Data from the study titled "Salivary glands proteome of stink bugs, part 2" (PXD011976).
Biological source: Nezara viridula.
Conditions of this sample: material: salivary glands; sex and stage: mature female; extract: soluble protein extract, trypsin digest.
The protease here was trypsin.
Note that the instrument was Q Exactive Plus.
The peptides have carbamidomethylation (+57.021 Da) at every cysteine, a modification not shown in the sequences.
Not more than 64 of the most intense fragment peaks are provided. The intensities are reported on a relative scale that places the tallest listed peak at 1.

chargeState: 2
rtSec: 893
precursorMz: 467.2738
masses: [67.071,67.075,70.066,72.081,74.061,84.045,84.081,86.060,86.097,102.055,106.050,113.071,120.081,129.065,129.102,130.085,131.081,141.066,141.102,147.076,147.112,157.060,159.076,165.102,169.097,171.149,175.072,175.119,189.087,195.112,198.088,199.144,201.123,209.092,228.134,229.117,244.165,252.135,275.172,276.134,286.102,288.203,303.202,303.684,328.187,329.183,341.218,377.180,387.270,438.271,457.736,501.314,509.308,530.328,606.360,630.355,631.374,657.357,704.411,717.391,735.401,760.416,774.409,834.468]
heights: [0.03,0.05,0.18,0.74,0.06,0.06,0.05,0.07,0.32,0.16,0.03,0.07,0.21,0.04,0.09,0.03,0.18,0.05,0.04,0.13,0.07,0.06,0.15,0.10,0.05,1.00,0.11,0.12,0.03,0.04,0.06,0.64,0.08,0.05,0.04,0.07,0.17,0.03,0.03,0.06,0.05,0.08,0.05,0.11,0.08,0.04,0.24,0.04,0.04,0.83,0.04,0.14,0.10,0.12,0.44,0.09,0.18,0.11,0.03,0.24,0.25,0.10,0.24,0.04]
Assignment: VVEPAPPPK
Probability: 99%
Runners-up: none
PTMs: none
Molecular formula: C44H72N10O12
Theoretical neutral mass: 932.5331 Da
Precursor mass error: -0.1 ppm
Explained intensity: 63%
Neutral mass: 932.533 Da
Order taken from the database: none
Annotation: P immonium 70.07, V immonium 72.08, E-H2O immonium 84.05, K-NH3 immonium 84.08, E immonium 102.06, y1-H2O 129.10, y1-NH3 130.09, internal PA-CO 141.10, y1 147.11, internal PA 169.10, a2 171.15, internal PP 195.11, b2 199.14, internal VE-CO 201.12, internal VE 229.12, y2 244.17, y6^2+ 303.68, b3 328.19, y3 341.22, y4 438.27, y5 509.31, y6 606.36, y7-H2O 717.39, y7 735.40, y8 834.47
Probable second peptide in the scan: GTGSENVLR [z=2] - b2 159.08, y1 175.12, y2 288.20, y3 387.27, y4 501.31, y5 630.36, y7 774.41